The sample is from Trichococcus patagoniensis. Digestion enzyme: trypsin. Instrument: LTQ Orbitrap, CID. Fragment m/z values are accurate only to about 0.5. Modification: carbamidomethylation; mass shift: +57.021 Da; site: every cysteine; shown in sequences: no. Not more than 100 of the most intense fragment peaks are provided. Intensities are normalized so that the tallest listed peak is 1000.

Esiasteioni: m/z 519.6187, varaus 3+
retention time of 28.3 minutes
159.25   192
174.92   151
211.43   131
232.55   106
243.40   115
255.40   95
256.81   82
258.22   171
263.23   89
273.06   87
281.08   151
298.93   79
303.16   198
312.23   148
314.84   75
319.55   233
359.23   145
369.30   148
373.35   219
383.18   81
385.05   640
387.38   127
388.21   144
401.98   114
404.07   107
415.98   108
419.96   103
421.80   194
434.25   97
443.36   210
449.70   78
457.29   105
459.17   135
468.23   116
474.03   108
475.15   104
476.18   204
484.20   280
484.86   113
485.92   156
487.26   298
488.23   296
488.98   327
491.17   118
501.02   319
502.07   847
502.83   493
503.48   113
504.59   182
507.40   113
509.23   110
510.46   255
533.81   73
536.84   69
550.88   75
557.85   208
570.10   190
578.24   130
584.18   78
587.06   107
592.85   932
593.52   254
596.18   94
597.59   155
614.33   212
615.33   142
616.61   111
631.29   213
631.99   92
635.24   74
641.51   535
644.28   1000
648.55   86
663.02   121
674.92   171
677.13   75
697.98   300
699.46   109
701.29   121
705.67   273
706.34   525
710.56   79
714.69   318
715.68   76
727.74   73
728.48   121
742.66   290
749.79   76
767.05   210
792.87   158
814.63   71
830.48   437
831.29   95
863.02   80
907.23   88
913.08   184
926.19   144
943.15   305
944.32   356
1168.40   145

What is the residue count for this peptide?
The peptide has 12 residues.

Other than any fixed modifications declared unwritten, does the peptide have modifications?
No reportable modification.

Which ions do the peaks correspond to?
y3	373.35
y5	614.33
y7^2+	457.29
y9^2+	587.06
b3	385.05
b5	644.28
b6	830.48
b6^2+	415.98
b9^2+	592.85
b10^2+	641.51
b11^2+	706.34
y6-17	710.56
imm W	159.25
b6 isotope	831.29

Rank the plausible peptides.
* RNNMQWIKLPEK (confidence 99%)